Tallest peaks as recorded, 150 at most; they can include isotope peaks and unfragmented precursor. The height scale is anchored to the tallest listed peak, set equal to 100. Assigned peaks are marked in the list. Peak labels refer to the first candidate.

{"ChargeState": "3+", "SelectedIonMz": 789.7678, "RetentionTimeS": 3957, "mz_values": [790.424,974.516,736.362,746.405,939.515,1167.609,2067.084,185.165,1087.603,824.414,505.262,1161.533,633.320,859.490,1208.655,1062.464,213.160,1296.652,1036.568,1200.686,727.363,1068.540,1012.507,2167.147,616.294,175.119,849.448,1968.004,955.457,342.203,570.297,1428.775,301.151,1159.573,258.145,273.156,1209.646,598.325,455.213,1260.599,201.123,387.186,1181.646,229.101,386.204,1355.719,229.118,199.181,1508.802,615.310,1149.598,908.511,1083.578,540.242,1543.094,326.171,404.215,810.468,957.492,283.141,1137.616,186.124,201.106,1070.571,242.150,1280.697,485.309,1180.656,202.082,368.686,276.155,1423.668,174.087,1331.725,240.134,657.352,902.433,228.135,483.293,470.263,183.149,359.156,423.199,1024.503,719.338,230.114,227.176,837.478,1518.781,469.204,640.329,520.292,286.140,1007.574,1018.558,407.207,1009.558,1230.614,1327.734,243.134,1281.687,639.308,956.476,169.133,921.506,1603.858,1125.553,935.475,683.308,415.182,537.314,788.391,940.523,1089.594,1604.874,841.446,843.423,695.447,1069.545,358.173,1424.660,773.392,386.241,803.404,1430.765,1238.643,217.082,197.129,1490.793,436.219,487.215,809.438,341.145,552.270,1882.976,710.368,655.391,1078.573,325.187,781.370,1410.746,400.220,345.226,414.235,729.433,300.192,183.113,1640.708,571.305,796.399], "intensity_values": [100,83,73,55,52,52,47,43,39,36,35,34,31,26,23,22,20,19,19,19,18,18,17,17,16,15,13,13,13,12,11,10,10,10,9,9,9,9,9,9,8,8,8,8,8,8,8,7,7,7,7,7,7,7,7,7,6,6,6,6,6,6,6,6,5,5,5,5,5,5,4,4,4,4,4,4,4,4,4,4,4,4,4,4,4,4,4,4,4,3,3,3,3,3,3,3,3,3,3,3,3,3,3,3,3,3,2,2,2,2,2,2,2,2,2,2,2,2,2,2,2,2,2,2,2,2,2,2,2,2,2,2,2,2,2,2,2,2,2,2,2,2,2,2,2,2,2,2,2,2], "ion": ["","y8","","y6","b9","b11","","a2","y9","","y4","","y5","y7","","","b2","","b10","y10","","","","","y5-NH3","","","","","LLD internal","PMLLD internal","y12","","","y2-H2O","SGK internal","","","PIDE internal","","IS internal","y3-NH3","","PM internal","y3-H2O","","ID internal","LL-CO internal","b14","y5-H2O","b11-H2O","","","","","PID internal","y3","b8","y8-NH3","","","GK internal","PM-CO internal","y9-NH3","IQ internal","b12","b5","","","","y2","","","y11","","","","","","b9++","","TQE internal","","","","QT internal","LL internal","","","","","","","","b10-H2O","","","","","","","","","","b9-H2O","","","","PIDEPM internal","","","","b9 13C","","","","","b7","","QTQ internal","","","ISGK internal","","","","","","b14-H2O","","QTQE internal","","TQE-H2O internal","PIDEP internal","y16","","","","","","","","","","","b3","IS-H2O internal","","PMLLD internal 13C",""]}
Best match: VISGKPIDEPMLLDIIQTQEK (0.99)
Modifications: none; Molecular formula: C105H179N25O34S; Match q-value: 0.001; Protein match: Phenylalanine--tRNA ligase beta subunit (pheT, A0A0B7GSH2); Position in protein: 141-161; Residues whose order the peaks leave open: V1-I2, G4-K5, P6-I7, E20-K21

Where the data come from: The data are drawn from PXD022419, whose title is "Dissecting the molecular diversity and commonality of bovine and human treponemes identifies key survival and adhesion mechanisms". Proteins were cut into peptides with trypsin. Measurements were performed with Q Exactive as the instrument.